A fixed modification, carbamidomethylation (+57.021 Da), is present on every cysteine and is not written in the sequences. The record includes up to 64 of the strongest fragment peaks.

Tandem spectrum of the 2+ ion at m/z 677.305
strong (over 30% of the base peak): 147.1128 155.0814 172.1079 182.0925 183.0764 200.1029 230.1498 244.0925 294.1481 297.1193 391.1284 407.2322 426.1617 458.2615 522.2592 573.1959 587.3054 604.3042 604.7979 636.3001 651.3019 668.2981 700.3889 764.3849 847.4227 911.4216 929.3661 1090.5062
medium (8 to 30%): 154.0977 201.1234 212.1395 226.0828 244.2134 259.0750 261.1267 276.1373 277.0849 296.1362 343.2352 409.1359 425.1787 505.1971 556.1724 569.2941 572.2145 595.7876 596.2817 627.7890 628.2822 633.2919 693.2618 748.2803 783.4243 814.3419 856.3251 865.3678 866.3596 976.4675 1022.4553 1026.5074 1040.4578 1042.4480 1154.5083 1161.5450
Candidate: QANEM[Oxidation]IEDIM[Oxidation]K [0.99]
Modifications: oxidation on M5 and oxidation on M10
Molecular formula: C54H92N14O22S2
Share of listed intensity explained: 74%
Cleavages seen: 9 of 10
Neutral mass: 1352.595 Da
Peak labels: {"y1": 147.11, "a2": 172.11, "b2-H2O": 182.09, "b2-NH3": 183.08, "b2": 200.10, "NE-H2O internal": 226.08, "y2-CH4SO": 230.15, "NE internal": 244.09, "EM[Oxidation]-H2O internal": 259.08, "M[Oxidation]I internal": 261.13, "y2-H2O": 276.14, "EM[Oxidation] internal": 277.08, "y2": 294.15, "b3-H2O": 296.14, "b3-NH3": 297.12, "y3-CH4SO": 343.24, "NEM[Oxidation] internal": 391.13, "y3": 407.23, "b4-H2O": 425.18, "b4-NH3": 426.16, "y4-CH4SO": 458.26, "M[Oxidation]IED internal": 505.20, "y4": 522.26, "b5-H2O": 572.21, "b5-NH3": 573.20, "y5-CH4SO": 587.31, "y5-H2O": 633.29, "y5": 651.30, "prec-H2O++": 668.30, "y6-CH4SO": 700.39, "y6": 764.38, "b7-H2O": 814.34, "y7-CH4SO": 847.42, "y7": 911.42, "b8-H2O": 929.37, "y8-CH4SO": 976.47, "y8-H2O": 1022.46, "y8": 1040.46, "b9-H2O": 1042.45, "y9-CH4SO": 1090.51, "y9": 1154.51, "y10-CH4SO": 1161.55}

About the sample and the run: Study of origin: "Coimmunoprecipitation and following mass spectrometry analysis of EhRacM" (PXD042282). Source species: Entamoeba histolytica HM-1:IMSS. Recorded for this sample: strain: HM-1:IMSS; material: trophozoites; genotype: HA-EhRacM overexpression; treatment: DSP crosslinking; medium: BIS medium; extract: anti-HA co-immunoprecipitation eluate. Proteins were subjected to digestion with trypsin. What were the spectra measured on? Orbitrap Fusion Lumos.